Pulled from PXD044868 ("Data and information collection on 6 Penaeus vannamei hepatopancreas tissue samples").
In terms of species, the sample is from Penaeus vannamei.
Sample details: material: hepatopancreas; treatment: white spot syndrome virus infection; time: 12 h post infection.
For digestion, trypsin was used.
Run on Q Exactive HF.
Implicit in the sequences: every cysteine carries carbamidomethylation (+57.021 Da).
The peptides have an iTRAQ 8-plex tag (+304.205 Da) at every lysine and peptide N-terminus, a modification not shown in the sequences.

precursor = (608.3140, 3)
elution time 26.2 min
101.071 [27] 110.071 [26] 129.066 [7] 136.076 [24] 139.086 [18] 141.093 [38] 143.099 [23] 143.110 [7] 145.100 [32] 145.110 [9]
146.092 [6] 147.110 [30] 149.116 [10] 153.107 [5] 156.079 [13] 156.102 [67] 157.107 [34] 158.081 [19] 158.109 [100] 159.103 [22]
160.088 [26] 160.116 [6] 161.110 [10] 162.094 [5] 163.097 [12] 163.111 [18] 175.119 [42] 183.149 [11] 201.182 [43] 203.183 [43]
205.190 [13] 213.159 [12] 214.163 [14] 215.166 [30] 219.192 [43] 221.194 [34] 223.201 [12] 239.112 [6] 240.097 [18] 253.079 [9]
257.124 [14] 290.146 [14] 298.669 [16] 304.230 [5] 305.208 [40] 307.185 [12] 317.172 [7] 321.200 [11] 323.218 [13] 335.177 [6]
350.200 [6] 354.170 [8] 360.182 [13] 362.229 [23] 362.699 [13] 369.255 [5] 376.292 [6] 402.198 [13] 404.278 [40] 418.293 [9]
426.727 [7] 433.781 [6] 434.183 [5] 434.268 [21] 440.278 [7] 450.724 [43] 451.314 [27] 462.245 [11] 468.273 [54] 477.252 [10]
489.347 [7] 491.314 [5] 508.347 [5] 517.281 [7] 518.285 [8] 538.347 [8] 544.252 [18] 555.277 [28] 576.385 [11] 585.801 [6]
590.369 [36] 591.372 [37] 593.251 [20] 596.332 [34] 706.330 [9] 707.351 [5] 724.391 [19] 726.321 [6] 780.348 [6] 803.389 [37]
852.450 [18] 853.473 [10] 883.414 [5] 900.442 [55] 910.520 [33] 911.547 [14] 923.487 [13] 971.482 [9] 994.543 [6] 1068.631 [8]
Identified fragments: 101.071 [Q immonium], 136.076 [Y immonium], 157.107 [y1-H2O], 175.119 [y1], 290.146 [y2], 402.198 [y7++], 440.278 [a1], 450.724 [y8++], 468.273 [b1], 593.251 [y5], 596.332 [b2], 706.330 [y6], 724.391 [b3], 803.389 [y7], 852.450 [b4], 883.414 [y8-NH3], 900.442 [y8], 923.487 [b5], 971.482 [y9]
Call: YQQQAPPISSEDR
Assignment confidence: 99%
Alternatives: nothing close
Chemical formula: C71[13C]7H123N22[15N]O27
Calculated monoisotopic mass: 1821.9164 Da
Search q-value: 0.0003
Source protein: Putative hrp65 protein (C7M84_009407, A0A423T6S6)
Residues: 121-133
Taxon: Penaeus vannamei